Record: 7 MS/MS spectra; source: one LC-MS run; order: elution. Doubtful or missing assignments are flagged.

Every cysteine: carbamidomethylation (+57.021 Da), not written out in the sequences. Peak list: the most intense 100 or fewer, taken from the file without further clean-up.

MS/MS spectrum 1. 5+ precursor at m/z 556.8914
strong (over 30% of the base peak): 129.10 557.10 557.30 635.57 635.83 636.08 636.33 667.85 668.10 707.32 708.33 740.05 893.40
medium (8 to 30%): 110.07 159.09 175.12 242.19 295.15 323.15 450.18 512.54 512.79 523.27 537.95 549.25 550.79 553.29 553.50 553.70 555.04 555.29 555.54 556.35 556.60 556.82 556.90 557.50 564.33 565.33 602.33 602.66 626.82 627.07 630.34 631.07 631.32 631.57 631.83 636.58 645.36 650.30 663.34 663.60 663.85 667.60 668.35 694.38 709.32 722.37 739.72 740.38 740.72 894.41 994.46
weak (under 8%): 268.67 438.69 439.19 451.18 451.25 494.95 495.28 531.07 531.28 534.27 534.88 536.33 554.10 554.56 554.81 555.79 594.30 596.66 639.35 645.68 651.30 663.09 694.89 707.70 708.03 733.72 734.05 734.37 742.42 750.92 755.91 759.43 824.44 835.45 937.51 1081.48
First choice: LKGGAHPGEGRVEVLKASTWGTVCDR (almost certain, 99%)
Theoretical neutral mass: 2779.4188 Da | Neutral mass: 2779.421 Da | Residues the ladder does not order: L1-K2, G3-H6, P7-V14, K16-A17, C24-D25
Identified fragments:
ion	m/z
H immonium	110.07
W immonium	159.09
y1	175.12
b2	242.19
int. GGAH	323.15
y7-17^2	438.69
y7-17^2+i	439.19
y3	450.18
y3+i	451.18
a6	536.33
y4	549.25
parent-18^5	553.29
parent-17^5	553.50
parent-17^5+i	553.70
parent^5	556.90
parent^5+i	557.10
parent^5+2i	557.30
parent^5+3i	557.50
b6	564.33
b6+i	565.33
y5	650.30
y5+i	651.30
b14^2	694.38
b14^2+i	694.89
y6	707.32
y6+i	708.33
y6+2i	709.32
y20^3	739.72
y20^3+i	740.05
y20^3+2i	740.38
y20^3+3i	740.72
b15-17^2	742.42
b15^2	750.92
y7	893.40
y7+i	894.41
y8	994.46
y9	1081.48

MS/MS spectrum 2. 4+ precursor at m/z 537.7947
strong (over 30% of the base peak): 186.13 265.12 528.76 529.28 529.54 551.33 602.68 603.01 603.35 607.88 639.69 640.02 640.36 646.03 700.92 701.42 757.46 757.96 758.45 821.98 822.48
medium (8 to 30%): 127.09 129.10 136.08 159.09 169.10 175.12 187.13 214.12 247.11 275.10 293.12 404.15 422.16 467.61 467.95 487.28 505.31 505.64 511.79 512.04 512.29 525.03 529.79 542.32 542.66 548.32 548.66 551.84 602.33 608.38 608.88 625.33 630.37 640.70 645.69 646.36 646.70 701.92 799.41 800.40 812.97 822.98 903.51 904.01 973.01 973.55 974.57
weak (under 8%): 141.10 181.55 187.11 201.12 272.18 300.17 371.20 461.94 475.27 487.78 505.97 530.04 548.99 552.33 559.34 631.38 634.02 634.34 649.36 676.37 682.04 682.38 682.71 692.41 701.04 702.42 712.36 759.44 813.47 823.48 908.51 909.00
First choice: NVEYEIWLKSKQAQQKR (almost certain, 99%)
Theoretical neutral mass: 2147.1487 Da | Neutral mass: 2147.150 Da | Residues the ladder does not order: N1-V2, S10-Q12, Q14-K16
Identified fragments:
ion	m/z
Y immonium	136.08
W immonium	159.09
y1	175.12
a2	186.13
a2+i	187.13
b2	214.12
int. EY-28	265.12
int. IW-28	272.18
int. EY-18	275.10
int. EY	293.12
int. IW	300.17
y6-17^2	371.20
int. EYE-18	404.15
int. EYE	422.16
y11^3	467.61
y11^3+i	467.95
y8^2	487.28
y8^2+i	487.78
y12^3	505.31
y12^3+i	505.64
y12^3+2i	505.97
y13^3	548.32
y13^3+i	548.66
y13^3+2i	548.99
y9^2	551.33
y9^2+i	551.84
y9^2+2i	552.33
y4	559.34
y14^3	602.68
y14^3+i	603.01
y14^3+2i	603.35
y10^2	607.88
y10^2+i	608.38
y10^2+2i	608.88
y5	630.37
y15^3	645.69
y15^3+i	646.03
y15^3+2i	646.36
y15^3+3i	646.70
y11-17^2	692.41
y11^2	700.92
y11^2+i	701.42
y11^2+2i	701.92
y11^2+3i	702.42
y12^2	757.46
y12^2+i	757.96
y13-18^2	812.97
y13^2	821.98
y13^2+i	822.48
y13^2+2i	822.98
y13^2+3i	823.48
y14^2	903.51
y14^2+i	904.01

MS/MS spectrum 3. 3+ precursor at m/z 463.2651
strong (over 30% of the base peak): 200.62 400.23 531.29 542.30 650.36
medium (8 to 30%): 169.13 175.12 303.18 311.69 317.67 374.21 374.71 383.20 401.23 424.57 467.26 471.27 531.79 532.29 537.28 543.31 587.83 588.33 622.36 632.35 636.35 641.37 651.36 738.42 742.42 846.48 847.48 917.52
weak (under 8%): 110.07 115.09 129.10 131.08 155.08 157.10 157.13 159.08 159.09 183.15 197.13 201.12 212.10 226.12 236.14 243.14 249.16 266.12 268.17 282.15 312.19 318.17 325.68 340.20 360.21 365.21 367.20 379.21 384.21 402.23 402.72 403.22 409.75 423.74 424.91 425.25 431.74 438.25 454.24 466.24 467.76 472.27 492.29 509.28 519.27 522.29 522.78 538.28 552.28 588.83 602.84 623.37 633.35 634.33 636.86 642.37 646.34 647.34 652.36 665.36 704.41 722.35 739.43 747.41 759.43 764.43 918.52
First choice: SALGHALPVAAPGAR (almost certain, 99%)
Theoretical neutral mass: 1386.7732 Da | Neutral mass: 1386.773 Da | Residues the ladder does not order: S1-A2, L3-H5, G13-A14
Identified fragments:
ion	m/z
H immonium	110.07
a2	131.08
int. PG	155.08
b2	159.08
int. PV-28	169.13
y1	175.12
int. PV	197.13
y4^2	200.62
y4^2+i	201.12
int. APG	226.12
y5^2	236.14
int. GHA	266.12
int. PVA	268.17
y3	303.18
b7^2	325.68
b8-18^2	365.21
b8^2	374.21
b8^2+i	374.71
int. ALGH	379.21
y4-17	383.20
y4-17+i	384.21
y4	400.23
y4+i	401.23
b9^2	423.74
a5	438.25
y5-17	454.24
b5	466.24
y5	471.27
y5+i	472.27
a6	509.28
b6-18	519.27
b6	537.28
b6+i	538.28
y6	542.30
y6+i	543.31
a7	622.36
a7+i	623.37
b7-18	632.35
b7-18+i	633.35
y7	641.37
y7+i	642.37
b7	650.36
b7+i	651.36
b7+2i	652.36
y8	738.42
y8+i	739.43
b8	747.41
b9	846.48
b9+i	847.48
b10	917.52
b10+i	918.52

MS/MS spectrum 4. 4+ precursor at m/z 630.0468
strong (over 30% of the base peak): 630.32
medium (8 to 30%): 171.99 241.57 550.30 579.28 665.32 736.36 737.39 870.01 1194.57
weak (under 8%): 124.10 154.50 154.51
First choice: QEMEVQNQHAKEESLADDLFR (about even, 60%)
Neutral mass: 2516.158 Da
Identified fragments:
ion	m/z
y4	550.30
y5	665.32
y6	736.36
y10	1194.57

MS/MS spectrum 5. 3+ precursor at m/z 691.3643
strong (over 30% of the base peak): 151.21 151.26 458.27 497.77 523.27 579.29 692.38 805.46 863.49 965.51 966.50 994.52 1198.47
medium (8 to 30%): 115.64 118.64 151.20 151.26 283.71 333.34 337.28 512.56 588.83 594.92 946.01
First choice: LSTRPPPNMICLLGPSYR (highly likely, 90%)
Theoretical neutral mass: 2071.0707 Da | Neutral mass: 2071.071 Da | Residues the ladder does not order: L1-R4, P5-N8, G14-R18
Identified fragments:
ion	m/z
b4	458.27
b9^2	497.77
y5	579.29
y7	805.46
b8	863.49
y8	965.51
y8+i	966.50
b9	994.52

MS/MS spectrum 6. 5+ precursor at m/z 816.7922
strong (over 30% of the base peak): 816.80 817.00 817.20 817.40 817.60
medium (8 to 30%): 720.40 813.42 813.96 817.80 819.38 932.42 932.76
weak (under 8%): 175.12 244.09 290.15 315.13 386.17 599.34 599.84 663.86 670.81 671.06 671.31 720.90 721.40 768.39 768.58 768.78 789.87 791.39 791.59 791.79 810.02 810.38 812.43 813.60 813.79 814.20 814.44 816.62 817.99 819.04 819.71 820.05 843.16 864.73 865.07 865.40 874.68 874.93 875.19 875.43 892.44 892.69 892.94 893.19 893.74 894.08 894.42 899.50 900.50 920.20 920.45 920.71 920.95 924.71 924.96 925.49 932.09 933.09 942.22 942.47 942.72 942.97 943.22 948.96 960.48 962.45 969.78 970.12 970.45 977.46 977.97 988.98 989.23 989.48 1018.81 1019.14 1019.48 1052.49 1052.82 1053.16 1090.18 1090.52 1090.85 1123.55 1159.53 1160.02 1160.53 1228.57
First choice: GADAAQAKVLTFLDSHCECNEHWLEPLLERVAEDR (almost certain, 99%)
Theoretical neutral mass: 4078.9265 Da | Neutral mass: 4078.925 Da | Residues the ladder does not order: G1-D3, Q6-V9, C17-E21, P26-E33
Identified fragments:
ion	m/z
y1	175.12
b3	244.09
y2	290.15
b4	315.13
b5	386.17
y10^2	599.34
y10^2+i	599.84
y11^2	663.86
y12^2	720.40
y12^2+i	720.90
y12^2+2i	721.40
b9	812.43
b16^2	813.42
parent^5	816.80
parent^5+i	817.00
parent^5+2i	817.20
parent^5+3i	817.40
b22^3	819.04
b22^3+i	819.38
b22^3+2i	819.71
b22^3+3i	820.05
y20^3	864.73
y20^3+i	865.07
y20^3+2i	865.40
y21^3	893.74
y21^3+i	894.08
y21^3+2i	894.42
y22^3	932.09
y22^3+i	932.42
y22^3+2i	932.76
y22^3+3i	933.09
b18-18^2	948.96
y23^3	969.78
y23^3+i	970.12
y23^3+2i	970.45
y24^3	1018.81
y24^3+i	1019.14
y24^3+2i	1019.48
y25^3	1052.49
y25^3+i	1052.82
y25^3+2i	1053.16
y26^3	1090.18
y26^3+i	1090.52
y26^3+2i	1090.85
b21^2	1159.53

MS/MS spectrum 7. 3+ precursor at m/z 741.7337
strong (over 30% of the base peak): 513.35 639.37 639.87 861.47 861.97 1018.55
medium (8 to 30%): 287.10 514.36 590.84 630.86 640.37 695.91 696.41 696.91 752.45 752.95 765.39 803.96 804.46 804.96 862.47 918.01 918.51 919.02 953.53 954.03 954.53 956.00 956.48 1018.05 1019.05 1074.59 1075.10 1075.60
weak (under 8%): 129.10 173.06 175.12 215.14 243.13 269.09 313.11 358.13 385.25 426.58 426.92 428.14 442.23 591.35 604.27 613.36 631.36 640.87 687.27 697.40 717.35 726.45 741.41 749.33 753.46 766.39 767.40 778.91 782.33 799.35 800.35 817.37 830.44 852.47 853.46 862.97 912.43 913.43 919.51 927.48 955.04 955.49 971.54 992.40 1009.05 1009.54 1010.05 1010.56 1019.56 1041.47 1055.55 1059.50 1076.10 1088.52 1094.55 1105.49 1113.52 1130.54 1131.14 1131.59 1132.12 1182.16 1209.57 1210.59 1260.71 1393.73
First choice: LSLGPLSPEKLEEILDEANR (highly likely, 90%)
Theoretical neutral mass: 2222.1794 Da | Neutral mass: 2222.179 Da | Residues the ladder does not order: S2-L3, G4-L11, D16-N19
Identified fragments:
ion	m/z
y1	175.12
y5	604.27
y6	717.35
y7	830.44
y17^2	955.49
y17^2+i	956.00
y19^2	1055.55
y9	1088.52

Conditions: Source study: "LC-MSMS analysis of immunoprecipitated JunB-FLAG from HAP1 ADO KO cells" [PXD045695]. The biological material was derived from Homo sapiens. The study asks whether N-terminal cysteine proteins are acetylated by NatA or oxidised by the oxygen-sensing enzyme ADO. Here, FLAG-tagged JunB was immunoprecipitated from ADO knockout HAP1 cells treated with control siRNA or siRNA against NAA10 or NAA20, with two biological replicates each. The JunB N-terminal acetylation status was then determined by LC-MS/MS. Sample conditions: strain: HAP1; material: cells; genotype: ADO knockout, transfected with JUNB-FLAG plasmid; health: chronic myelogenous leukemia derived cell line; treatment: non-targeting control siRNA; dose: 25 nM siRNA; medium: IMDM; extract: JUNB-FLAG immunoprecipitation (Flag-Trap), Arg-C digest. Fragmentation was carried out by HCD, with Orbitrap Eclipse as the instrument.